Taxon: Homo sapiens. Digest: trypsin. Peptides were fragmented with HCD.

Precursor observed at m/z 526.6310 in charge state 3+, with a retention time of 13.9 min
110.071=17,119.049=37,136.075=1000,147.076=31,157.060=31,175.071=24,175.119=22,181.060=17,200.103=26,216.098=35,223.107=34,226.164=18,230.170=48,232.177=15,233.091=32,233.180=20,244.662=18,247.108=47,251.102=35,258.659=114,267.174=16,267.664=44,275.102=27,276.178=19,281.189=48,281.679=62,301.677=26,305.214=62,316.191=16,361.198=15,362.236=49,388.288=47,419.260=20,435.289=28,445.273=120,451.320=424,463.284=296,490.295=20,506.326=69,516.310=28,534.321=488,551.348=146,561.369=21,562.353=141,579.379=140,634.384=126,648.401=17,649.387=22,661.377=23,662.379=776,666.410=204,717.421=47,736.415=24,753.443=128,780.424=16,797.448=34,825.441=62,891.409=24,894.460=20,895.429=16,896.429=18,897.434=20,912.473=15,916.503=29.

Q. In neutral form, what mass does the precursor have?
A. Multiplying (m/z − 1.00728) by 3 gives a neutral mass of 1576.871 Da.

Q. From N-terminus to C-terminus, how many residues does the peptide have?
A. It has 9 residues.

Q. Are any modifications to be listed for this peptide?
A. Yes. Modification entry: a TMTpro tag on the N-terminus and a TMTpro tag on K9.

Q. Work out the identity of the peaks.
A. y1 451.320; y1^2+ 226.164; y2 579.379; y3 666.410; y4 753.443; y5 916.503; b1 362.236; b2 463.284; b3 534.321; b4 662.379; b5 825.441; b6 912.473; y2-18 561.369; y2-17 562.353; y2-17^2+ 281.679; y3-18 648.401; y3-17 649.387; y4-17 736.415; b2-18 445.273; b3-18 516.310; b6-18 894.460; a2 435.289; a3 506.326; a4 634.384; a5 797.448; SS-28 internal 147.076; SS-18 internal 157.060; SS internal 175.071; AQ internal 200.103; SQ internal 216.098; YS-28 internal 223.107; YS-18 internal 233.091; YS internal 251.102; Y immonium 136.075; cleaved tag 305.214

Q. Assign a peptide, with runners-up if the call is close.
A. (tmtpro)-GTAQYSSQK(tmtpro) - very high, 99%

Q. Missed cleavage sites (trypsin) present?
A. The peptide contains none.

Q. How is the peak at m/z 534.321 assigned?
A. m/z 534.321 is identified as b3, representing the first 3 residues (GTA), charge 1+.

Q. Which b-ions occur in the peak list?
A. b1, b2, b3, b4, b5 and b6.